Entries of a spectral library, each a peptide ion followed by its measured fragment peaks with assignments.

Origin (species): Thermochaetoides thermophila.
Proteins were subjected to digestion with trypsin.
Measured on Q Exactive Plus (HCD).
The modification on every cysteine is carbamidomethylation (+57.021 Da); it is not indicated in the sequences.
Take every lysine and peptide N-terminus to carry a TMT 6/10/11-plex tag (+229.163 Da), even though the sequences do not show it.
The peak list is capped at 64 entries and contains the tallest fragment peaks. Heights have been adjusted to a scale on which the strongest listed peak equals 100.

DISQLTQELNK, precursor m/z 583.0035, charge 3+
[
110.071 [7];
120.080 [12];
173.465 [14];
197.128 [7] "int LT-H2O";
215.138 [6] "int LT";
230.113 [14] "int TQ";
230.170 [35] "whole tag";
248.180 [8];
258.108 [10] "int QE";
328.183 [11];
330.269 [5];
345.196 [6] "b1";
359.155 [6] "int TQE";
363.209 [6];
376.274 [53] "y1";
415.249 [10];
421.750 [9] "y5-H2O²⁺";
428.756 [9];
435.249 [14];
443.763 [5];
444.255 [14];
458.280 [14] "b2";
473.291 [10] "y2-NH3";
473.328 [8];
475.342 [10];
478.798 [8];
490.317 [82] "y2";
491.303 [22];
499.277 [5];
527.301 [11] "b3-H2O";
528.336 [13];
545.311 [18] "b3";
562.338 [8];
572.806 [9];
586.375 [5] "y3-NH3";
590.369 [14];
603.401 [58] "y3";
611.372 [7];
629.381 [9];
629.892 [5];
643.296 [6];
645.376 [10] "a4";
655.361 [8] "b4-H2O";
672.370 [7];
673.370 [100] "b4";
678.906 [8];
685.370 [9];
691.418 [19];
714.445 [6];
732.444 [40] "y4";
743.423 [52];
758.461 [10] "a5";
786.454 [55] "b5";
820.461 [16];
843.475 [19] "y5-NH3";
856.509 [10];
860.503 [22] "y5";
869.491 [17] "b6-H2O";
887.503 [23] "b6";
891.497 [9];
913.480 [17];
961.550 [9] "y6";
1015.555 [7] "b7";
1144.599 [9] "b8"
]
Confidence: 99%

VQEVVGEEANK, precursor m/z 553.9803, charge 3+
[
102.055 [12] "imm(E)";
110.071 [3];
141.066 [3];
157.097 [4] "int VG";
159.076 [8] "int GE-CO";
173.466 [5];
183.076 [3];
187.071 [25] "int GE";
230.170 [31] "whole tag";
241.081 [5] "int EE-H2O";
248.180 [6];
259.092 [5] "int EE";
286.139 [5] "int VGE";
293.673 [4];
298.102 [4] "int GEE-H2O";
313.243 [3];
316.113 [9] "int GEE";
329.210 [4];
329.238 [7] "b1";
330.269 [5];
343.207 [7];
343.254 [3];
376.275 [34] "y1";
392.741 [4];
447.311 [3];
457.296 [13] "b2";
473.291 [9] "y2-NH3";
489.315 [3];
490.317 [63] "y2";
501.286 [3];
509.336 [11];
534.649 [3];
539.686 [3];
544.328 [7] "y3-NH3";
558.343 [8] "a3";
561.354 [61] "y3";
585.336 [3];
586.339 [82] "b3";
644.344 [9];
657.412 [12] "a4";
667.397 [3] "b4-H2O";
672.387 [7] "y4-H2O";
673.374 [5] "y4-NH3";
680.907 [3];
684.405 [3];
685.407 [100] "b4";
690.397 [28] "y4";
716.423 [4];
751.941 [8];
752.441 [21];
753.947 [23];
756.482 [3] "a5";
758.388 [5];
764.451 [3];
784.476 [50] "b5";
819.441 [5] "y5";
841.497 [32] "b6";
858.450 [5] "y6-H2O";
859.442 [5] "y6-NH3";
876.461 [24] "y6";
942.543 [3] "a7";
970.540 [19] "b7";
975.531 [5] "y7";
1099.583 [5] "b8"
]
Confidence: 99%

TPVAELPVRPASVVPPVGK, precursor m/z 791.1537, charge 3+
[
136.075 [7];
173.149 [10];
173.468 [28];
175.118 [5];
227.102 [5];
230.170 [63] "whole tag";
248.180 [17];
287.191 [11];
303.222 [20] "a1";
331.217 [65] "b1";
336.202 [7];
343.254 [5];
363.738 [25] "y5²⁺";
376.274 [19] "y1";
433.296 [17] "y2";
458.280 [6];
527.339 [6] "b3";
571.354 [6];
572.353 [6];
587.324 [6];
596.865 [20] "b9²⁺";
601.386 [9];
629.418 [18] "y4";
673.680 [6];
686.395 [7];
721.931 [8];
726.470 [92] "y5";
727.416 [22] "b5";
742.930 [6];
743.434 [9];
757.430 [7];
760.464 [5];
766.480 [10] "y13²⁺";
773.959 [15] "b13²⁺";
776.445 [49];
777.128 [26];
785.093 [17];
785.437 [16];
785.490 [12];
809.496 [7];
823.021 [37] "y14²⁺";
823.513 [39];
823.998 [27];
825.541 [7] "y6";
840.502 [21] "b6";
872.018 [5] "b15²⁺";
885.485 [8];
887.539 [5] "y15²⁺";
923.055 [11] "y16²⁺";
970.084 [5] "b17²⁺";
1020.621 [5];
1021.120 [100] "y18²⁺";
1071.644 [12];
1085.619 [5];
1086.610 [9];
1100.651 [6];
1107.068 [6];
1107.167 [5];
1107.669 [31];
1175.700 [6] "b9-NH3";
1179.730 [9] "y10";
1217.697 [6];
1287.769 [5];
1315.769 [10]
]
Confidence: 99%

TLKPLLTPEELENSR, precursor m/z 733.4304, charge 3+
[
136.075 [10];
159.091 [7];
173.463 [30];
173.472 [24];
175.119 [13] "y1";
230.169 [39] "whole tag";
248.180 [13];
285.177 [13];
331.217 [12] "b1";
354.176 [5];
356.145 [6] "int PEE";
376.192 [12] "y3";
376.275 [13];
387.285 [11];
401.282 [55] "b3²⁺";
444.301 [11] "b2";
449.810 [5] "b4²⁺";
472.295 [29];
487.231 [9] "y8²⁺";
492.353 [21];
505.849 [5];
506.351 [39] "b5²⁺";
548.895 [14];
562.892 [60] "b6²⁺";
591.411 [10];
599.419 [12];
600.307 [6] "y5-H2O";
604.412 [9] "b7-H2O²⁺";
613.416 [71] "b7²⁺";
618.320 [12] "y5";
644.431 [8];
657.913 [7];
658.414 [8];
678.833 [5];
713.430 [27];
718.755 [20];
725.417 [5];
726.466 [11] "b9²⁺";
727.423 [22] "parent-H2O³⁺";
727.757 [61] "parent-NH3³⁺";
747.357 [16] "y6";
790.985 [32] "b10²⁺";
801.560 [14] "b3";
841.486 [6];
847.522 [10] "b11²⁺";
868.468 [7];
876.404 [10] "y7";
877.992 [10] "y13²⁺";
912.052 [12] "b12²⁺";
934.531 [10] "y14²⁺";
973.456 [100] "y8";
985.060 [9];
985.560 [13];
1012.072 [10];
1020.577 [17];
1021.079 [72];
1030.475 [6];
1051.620 [17];
1074.504 [36] "y9";
1124.782 [6] "b6";
1187.588 [22] "y10";
1225.826 [9] "b7";
1397.725 [55] "y12";
1931.575 [7]
]
Confidence: 99%

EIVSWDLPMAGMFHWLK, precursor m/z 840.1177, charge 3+
[
110.071 [25] "imm(H)";
120.080 [10] "imm(F)";
159.091 [11] "imm(W)";
173.470 [19];
175.118 [6];
201.105 [4] "int PM-CO";
229.100 [6] "int PM";
230.170 [20] "whole tag";
248.180 [6];
285.133 [6] "int FH";
300.136 [8] "int PMA";
324.144 [6] "int HW";
331.218 [5] "a1";
357.158 [10] "int PMAG";
359.211 [16] "b1";
376.274 [51] "y1";
389.145 [8] "int SWD";
396.745 [4];
396.774 [4];
406.751 [16] "y4²⁺";
435.270 [4];
444.302 [5] "a2";
472.295 [19] "b2";
488.353 [4];
489.358 [55] "y2";
536.795 [5];
571.364 [28] "b3";
574.316 [5] "y7²⁺";
585.322 [11];
609.833 [7] "y8²⁺";
658.396 [22] "b4";
675.437 [85] "y3";
714.872 [6];
723.883 [34] "y10²⁺";
780.421 [8] "y11²⁺";
812.497 [36] "y4";
816.485 [4];
831.448 [4];
834.092 [16];
844.473 [6] "b5";
908.539 [4];
922.456 [5] "b14²⁺";
922.951 [12];
958.497 [6];
959.494 [100] "b6";
993.502 [4];
1001.492 [4];
1001.996 [7];
1042.015 [11];
1066.511 [7];
1072.585 [80] "b7";
1090.601 [6] "y6";
1147.625 [22] "y7";
1181.602 [8];
1218.661 [10] "y8";
1300.671 [5] "b9";
1349.689 [7] "y9";
1372.714 [4];
1428.732 [9] "b11";
1446.760 [16] "y10";
1447.760 [18] "y10 iso1";
1559.776 [7] "b12";
1706.846 [5] "b13";
1931.607 [7]
]
Confidence: 99%

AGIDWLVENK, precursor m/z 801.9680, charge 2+
[
102.054 [5] "imm(E)";
110.071 [20];
120.080 [24];
136.075 [13];
159.091 [18] "imm(W)";
173.463 [17];
173.473 [10];
175.118 [11];
183.148 [9];
230.169 [100] "whole tag";
248.180 [47];
273.211 [14] "a1";
286.137 [5] "int GID";
301.206 [18] "b1";
313.242 [5];
330.268 [5];
358.229 [14] "b2";
365.238 [8];
376.275 [46] "y1";
433.295 [6];
443.318 [14] "a3";
447.310 [5];
461.791 [6];
471.313 [15] "b3";
473.327 [6];
489.359 [7];
490.318 [28] "y2";
543.324 [6];
586.338 [94] "b4";
605.341 [6];
607.844 [8];
619.360 [35] "y3";
664.347 [6];
680.389 [27];
718.428 [33] "y4";
724.398 [7];
736.926 [6];
739.931 [9];
744.421 [9] "a5";
772.417 [28] "b5";
792.958 [14] "parent-H2O²⁺";
793.459 [21] "parent-NH3²⁺";
831.512 [21] "y5";
857.502 [7] "a6";
885.505 [32] "b6";
961.465 [9];
984.570 [27] "b7";
1017.593 [43] "y6";
1023.479 [8];
1031.531 [6];
1060.531 [7];
1113.615 [15] "b8";
1132.618 [20] "y7";
1158.478 [6];
1228.641 [9];
1245.678 [9];
1260.667 [11];
1302.718 [12] "y9";
1373.757 [9];
1429.779 [8];
1430.774 [11];
1444.788 [6];
1445.802 [31];
1446.800 [43]
]
Confidence: 99%